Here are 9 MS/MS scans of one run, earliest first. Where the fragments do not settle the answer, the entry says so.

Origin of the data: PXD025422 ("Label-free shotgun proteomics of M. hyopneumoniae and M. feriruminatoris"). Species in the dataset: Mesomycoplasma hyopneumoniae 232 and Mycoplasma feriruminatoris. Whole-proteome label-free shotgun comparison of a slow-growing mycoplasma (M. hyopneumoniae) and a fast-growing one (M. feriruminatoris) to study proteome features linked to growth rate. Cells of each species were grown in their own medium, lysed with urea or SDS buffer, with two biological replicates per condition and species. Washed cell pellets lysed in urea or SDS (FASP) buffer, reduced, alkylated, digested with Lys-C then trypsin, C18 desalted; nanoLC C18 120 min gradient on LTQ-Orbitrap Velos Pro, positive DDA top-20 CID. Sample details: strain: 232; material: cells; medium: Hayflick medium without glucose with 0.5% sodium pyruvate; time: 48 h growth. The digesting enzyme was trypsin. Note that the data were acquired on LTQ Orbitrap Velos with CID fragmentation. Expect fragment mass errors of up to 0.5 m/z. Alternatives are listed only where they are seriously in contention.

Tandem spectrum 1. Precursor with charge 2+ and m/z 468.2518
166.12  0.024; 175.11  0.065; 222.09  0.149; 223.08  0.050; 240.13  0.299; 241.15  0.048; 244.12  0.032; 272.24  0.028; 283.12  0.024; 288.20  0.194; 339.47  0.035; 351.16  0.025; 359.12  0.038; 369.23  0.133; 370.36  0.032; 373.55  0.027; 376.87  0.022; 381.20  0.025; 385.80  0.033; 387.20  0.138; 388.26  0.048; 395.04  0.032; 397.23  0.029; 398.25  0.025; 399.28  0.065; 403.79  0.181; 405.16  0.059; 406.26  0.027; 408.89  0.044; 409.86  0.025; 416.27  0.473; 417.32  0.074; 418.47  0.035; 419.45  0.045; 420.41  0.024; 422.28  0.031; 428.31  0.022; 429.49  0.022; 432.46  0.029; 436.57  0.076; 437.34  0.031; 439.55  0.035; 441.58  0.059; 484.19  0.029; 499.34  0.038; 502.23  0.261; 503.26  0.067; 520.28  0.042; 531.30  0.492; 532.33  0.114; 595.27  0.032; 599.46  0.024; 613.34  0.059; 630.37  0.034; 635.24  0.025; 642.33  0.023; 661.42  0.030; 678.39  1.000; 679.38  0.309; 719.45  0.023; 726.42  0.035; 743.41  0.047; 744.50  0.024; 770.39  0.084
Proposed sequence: EKFDQLR - secure
PTMs: none
Elemental formula: C41H66N12O13
Monoisotopic mass: 934.4872 Da
Matched intensity: 68%
Protein match: P110 membrane protein (p110, Q600G1)
Protein's organism: Mesomycoplasma hyopneumoniae
Matched peaks: 678.39 y5 | 531.30 y4 | 416.27 y3 | 679.38 y5 M+1 | 240.13 b2-H2O | 502.23 b4-H2O | 288.20 y2 | 403.79 y6++ | 387.20 b3-H2O | 532.33 y4 M+1 | 417.32 y3 M+1 | 399.28 y3-NH3 | 175.11 y1 | 405.16 b3 | 743.41 b6-H2O | 520.28 b4 | 630.37 b5-H2O | 744.50 b6-H2O M+1

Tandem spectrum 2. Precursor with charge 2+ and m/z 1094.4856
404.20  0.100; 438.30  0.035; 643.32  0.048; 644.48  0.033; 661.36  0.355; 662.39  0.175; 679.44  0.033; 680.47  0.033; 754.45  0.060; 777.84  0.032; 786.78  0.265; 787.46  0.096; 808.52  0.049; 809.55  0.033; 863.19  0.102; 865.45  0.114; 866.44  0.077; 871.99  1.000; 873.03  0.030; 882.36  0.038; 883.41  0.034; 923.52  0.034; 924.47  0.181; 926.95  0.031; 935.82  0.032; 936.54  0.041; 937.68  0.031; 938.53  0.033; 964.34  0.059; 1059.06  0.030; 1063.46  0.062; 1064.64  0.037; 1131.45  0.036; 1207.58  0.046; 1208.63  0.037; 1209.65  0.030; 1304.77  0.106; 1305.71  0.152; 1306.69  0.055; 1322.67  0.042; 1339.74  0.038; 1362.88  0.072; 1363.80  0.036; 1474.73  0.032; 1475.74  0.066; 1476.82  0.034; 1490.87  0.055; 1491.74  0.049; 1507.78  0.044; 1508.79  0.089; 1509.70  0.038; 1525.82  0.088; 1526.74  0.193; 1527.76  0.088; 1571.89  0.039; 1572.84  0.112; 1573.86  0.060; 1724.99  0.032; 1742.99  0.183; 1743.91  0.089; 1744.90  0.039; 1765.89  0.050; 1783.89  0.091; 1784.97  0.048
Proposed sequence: no confident match

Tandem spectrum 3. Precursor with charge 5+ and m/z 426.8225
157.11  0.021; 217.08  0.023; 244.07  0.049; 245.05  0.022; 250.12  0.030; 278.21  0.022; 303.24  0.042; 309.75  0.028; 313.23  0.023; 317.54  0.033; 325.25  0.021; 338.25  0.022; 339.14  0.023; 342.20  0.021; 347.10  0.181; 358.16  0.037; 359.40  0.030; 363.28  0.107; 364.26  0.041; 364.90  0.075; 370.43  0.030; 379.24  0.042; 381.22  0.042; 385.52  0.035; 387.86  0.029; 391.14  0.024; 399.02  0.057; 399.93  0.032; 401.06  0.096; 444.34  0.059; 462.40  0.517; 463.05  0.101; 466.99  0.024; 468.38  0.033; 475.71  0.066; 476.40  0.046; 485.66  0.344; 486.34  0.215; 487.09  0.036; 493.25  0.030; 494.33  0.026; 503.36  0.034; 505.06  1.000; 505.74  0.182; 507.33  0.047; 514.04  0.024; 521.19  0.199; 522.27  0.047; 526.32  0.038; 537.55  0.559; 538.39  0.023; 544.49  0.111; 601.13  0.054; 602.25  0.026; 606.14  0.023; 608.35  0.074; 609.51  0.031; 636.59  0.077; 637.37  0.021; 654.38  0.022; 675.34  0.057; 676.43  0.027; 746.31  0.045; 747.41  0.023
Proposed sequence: DQNYPGAIAIHHPNVAEKR - probable
PTMs: none
Elemental formula: C93H144N30O28
Monoisotopic mass: 2129.0766 Da
Matched intensity: 57%
Protein match: Protease 1 (P15636)
Protein's organism: Achromobacter lyticus
Matched peaks: 505.06 y14+++ | 537.55 y15+++ | 462.40 y12+++ | 486.34 y4-NH3 or y13+++ | 521.19 b4 | 544.49 y9++ | 363.28 y9+++ | 401.06 y10+++ | 675.34 b6 | 244.07 b2 | 746.31 b7 | 303.24 y2 | 358.16 b3 | 503.36 y4 | 676.43 b6 M+1 | 747.41 b7 M+1

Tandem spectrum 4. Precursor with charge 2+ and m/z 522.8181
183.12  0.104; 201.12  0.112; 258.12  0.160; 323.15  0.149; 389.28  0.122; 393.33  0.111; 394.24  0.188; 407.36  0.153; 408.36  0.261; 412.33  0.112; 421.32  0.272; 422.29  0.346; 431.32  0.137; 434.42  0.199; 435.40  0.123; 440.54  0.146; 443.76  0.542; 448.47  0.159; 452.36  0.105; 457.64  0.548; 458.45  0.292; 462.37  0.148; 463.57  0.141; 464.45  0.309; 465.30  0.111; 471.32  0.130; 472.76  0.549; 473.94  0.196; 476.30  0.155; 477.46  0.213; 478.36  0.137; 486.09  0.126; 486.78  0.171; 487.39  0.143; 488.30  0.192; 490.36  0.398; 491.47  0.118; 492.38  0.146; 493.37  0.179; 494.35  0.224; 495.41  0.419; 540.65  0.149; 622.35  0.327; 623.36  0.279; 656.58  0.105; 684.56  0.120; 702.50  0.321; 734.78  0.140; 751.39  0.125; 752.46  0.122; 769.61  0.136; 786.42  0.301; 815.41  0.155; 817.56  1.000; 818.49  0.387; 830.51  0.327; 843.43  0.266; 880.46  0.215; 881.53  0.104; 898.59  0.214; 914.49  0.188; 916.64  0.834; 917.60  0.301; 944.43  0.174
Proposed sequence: KVDSILLEK - probable
PTMs: none
Elemental formula: C47H85N11O15
Monoisotopic mass: 1043.6227 Da
Matched intensity: 24%
Protein match: RAP domain-containing protein (mhp067, Q601Y4)
Protein's organism: Mesomycoplasma hyopneumoniae
Matched peaks: 817.56 y7 | 916.64 y8 | 818.49 y7 M+1 | 702.50 y6 | 917.60 y8 M+1 | 898.59 b8 | 769.61 b7 | 389.28 y3 | 412.33 b4-H2O | 656.58 b6

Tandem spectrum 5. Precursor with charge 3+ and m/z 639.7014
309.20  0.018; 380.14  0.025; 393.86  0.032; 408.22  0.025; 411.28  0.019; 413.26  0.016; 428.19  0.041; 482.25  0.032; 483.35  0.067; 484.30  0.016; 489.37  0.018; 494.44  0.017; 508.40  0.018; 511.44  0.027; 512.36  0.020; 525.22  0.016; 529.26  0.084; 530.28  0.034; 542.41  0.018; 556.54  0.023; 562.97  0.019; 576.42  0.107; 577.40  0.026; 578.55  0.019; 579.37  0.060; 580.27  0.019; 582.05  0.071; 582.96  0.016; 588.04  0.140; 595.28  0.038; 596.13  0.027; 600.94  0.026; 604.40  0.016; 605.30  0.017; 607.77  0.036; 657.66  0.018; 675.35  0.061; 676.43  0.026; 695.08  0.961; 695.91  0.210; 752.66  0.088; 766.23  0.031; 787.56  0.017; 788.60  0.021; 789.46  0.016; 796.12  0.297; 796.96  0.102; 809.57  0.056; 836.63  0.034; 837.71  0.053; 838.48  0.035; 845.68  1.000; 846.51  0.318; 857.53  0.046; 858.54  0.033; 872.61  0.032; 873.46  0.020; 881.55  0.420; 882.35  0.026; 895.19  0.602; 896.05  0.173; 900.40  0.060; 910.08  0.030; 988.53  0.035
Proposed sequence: KVVSDIRAPYLVSSQVR - secure
PTMs: none
Elemental formula: C85H145N25O25
Monoisotopic mass: 1916.0843 Da
Matched intensity: 55%
Protein match: PB1 domain-containing protein (mhp683, Q5ZZM4)
Protein's organism: Mesomycoplasma hyopneumoniae
Matched peaks: 845.68 y15++ | 695.08 y12++ | 895.19 y16++ | 796.12 y14++ | 576.42 y5 | 752.66 y13++ | 529.26 b5 | 675.35 y6 | 530.28 b5 M+1 | 676.43 y6 M+1 | 577.40 y5 M+1 | 788.60 y7

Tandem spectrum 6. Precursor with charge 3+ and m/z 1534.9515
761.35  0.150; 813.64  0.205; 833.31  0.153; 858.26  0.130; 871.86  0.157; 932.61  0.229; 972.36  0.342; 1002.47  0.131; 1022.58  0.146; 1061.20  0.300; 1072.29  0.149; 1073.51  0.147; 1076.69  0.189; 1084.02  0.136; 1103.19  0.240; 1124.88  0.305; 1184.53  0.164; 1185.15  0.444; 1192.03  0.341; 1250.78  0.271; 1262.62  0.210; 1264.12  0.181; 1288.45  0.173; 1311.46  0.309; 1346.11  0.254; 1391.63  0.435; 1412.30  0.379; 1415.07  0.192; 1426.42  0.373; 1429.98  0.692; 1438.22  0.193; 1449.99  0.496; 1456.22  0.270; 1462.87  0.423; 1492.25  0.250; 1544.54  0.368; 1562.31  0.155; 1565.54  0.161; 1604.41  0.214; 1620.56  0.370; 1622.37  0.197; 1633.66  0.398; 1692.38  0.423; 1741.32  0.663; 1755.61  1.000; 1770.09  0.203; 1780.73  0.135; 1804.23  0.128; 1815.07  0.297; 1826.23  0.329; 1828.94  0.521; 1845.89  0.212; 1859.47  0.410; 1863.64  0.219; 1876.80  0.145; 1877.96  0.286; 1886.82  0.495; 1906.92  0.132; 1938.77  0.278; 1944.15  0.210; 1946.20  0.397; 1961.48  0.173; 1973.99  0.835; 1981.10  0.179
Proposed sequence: unknown

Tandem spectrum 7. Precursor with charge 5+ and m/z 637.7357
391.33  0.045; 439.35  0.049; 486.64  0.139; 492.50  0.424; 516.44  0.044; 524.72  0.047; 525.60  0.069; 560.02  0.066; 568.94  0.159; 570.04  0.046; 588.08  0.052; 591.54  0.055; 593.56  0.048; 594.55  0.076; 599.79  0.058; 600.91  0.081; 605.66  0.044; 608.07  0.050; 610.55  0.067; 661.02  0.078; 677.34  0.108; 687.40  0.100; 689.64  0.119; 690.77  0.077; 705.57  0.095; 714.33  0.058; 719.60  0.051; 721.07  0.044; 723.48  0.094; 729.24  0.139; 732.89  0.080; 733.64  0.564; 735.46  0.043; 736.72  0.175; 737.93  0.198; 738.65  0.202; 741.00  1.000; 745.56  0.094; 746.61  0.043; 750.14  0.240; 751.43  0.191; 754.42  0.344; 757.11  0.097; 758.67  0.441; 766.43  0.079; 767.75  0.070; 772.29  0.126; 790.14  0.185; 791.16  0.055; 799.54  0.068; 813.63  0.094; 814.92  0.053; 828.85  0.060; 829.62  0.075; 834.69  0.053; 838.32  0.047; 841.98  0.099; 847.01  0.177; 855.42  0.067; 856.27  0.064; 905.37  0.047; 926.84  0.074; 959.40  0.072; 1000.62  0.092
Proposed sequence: no peptide assigned

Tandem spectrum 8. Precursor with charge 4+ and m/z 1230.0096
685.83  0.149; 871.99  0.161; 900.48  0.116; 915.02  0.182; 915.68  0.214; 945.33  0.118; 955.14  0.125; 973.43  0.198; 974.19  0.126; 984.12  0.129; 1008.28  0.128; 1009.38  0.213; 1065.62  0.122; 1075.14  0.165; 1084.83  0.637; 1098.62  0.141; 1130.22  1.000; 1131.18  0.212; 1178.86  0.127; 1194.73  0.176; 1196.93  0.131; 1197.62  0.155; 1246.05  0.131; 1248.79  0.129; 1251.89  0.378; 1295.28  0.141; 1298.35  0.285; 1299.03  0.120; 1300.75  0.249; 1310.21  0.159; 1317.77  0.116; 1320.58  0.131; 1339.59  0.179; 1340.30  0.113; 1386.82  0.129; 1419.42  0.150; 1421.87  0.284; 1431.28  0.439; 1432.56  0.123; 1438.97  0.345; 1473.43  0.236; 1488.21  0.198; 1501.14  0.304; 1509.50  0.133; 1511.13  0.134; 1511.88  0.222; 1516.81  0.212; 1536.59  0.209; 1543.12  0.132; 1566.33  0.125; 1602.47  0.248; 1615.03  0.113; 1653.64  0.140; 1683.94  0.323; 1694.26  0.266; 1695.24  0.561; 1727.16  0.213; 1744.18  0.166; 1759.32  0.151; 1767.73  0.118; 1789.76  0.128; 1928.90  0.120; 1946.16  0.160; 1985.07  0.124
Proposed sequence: none found

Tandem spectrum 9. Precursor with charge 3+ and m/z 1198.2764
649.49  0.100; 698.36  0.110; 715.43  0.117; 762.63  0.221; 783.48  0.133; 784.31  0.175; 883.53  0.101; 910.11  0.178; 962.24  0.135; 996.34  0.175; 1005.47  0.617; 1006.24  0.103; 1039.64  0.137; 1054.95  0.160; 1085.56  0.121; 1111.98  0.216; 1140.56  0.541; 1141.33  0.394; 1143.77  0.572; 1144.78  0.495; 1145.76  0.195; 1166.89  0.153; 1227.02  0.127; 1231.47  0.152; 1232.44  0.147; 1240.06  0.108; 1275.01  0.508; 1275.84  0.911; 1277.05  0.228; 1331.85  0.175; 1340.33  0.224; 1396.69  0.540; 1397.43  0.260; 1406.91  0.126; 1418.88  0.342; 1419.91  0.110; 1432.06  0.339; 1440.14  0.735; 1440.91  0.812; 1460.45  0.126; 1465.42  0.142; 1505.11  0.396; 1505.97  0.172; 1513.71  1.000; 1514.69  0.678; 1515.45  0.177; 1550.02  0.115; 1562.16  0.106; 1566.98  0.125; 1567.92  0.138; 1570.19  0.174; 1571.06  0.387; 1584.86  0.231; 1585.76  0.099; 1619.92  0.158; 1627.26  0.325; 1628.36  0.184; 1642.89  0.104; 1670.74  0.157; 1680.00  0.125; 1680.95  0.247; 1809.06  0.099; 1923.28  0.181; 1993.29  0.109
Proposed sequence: IGGINLFSNQAQAGNVSLENFGSMPHFLIQNFK - secure
PTMs: none
Elemental formula: C162H246N44O47S
Monoisotopic mass: 3591.7933 Da
Matched intensity: 42%
Protein match: nicotinate phosphoribosyltransferase (mhp408, Q600P7)
Protein's organism: Mesomycoplasma hyopneumoniae
Matched peaks: 1513.71 y27++ | 1440.14 y26++ | 1005.47 y17++ | 1143.77 y9 | 1140.56 y20++ | 1144.78 y9 M+1 | 1418.88 y12 | 1627.26 y29++ | 1584.86 b16 | 762.63 y6 | 1111.98 y19++ | 996.34 y17-H2O++ | 1570.19 y28++ | 1054.95 y18++ | 1166.89 y21-H2O++ | 783.48 y13++ | 1566.98 b16-H2O | 1680.00 y14 | 715.43 b7 | 1419.91 y12 M+1 | 1240.06 y22++ | 649.49 y5 | 1585.76 b16 M+1 | 1809.06 y15